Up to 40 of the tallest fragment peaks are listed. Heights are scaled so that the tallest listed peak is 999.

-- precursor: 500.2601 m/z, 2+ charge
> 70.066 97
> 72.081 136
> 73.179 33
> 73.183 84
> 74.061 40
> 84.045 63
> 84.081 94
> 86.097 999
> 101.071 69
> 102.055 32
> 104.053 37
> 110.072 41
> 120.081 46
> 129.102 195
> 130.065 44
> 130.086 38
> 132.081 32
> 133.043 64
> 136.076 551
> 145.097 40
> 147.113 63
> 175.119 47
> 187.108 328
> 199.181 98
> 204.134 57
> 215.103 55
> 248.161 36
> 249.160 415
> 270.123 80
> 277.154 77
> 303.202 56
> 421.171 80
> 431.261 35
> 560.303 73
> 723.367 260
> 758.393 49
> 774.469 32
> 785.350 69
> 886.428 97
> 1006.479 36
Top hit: IYYEQVGK [99%]
Mods: none; Precursor mass error: -1.6 ppm; Matched intensity: 78%; Cleavages seen: 7 of 7; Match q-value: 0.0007; Measured neutral mass: 998.506 Da; Stretches of unproven order: none
Fragment ions: 72.081: immonium V | 84.045: immonium E-H2O | 84.081: immonium K-NH3 | 86.097: immonium L/I | 101.071: immonium Q | 102.055: immonium E | 129.102: y1-H2O | 130.086: y1-NH3 | 136.076: immonium Y | 147.113: y1 | 187.108: y2-NH3 | 204.134: y2 | 249.160: a2 | 277.154: b2 | 303.202: y3 | 421.171: int. YEQ | 431.261: y4 | 560.303: y5 | 723.367: y6 | 886.428: y7

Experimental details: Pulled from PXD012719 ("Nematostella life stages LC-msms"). The sample under study is from Nematostella vectensis. The protease used was trypsin. The data come from Q Exactive. Peaks come from MaxQuant's processed lists, in which most multiply charged fragments are given as 1+.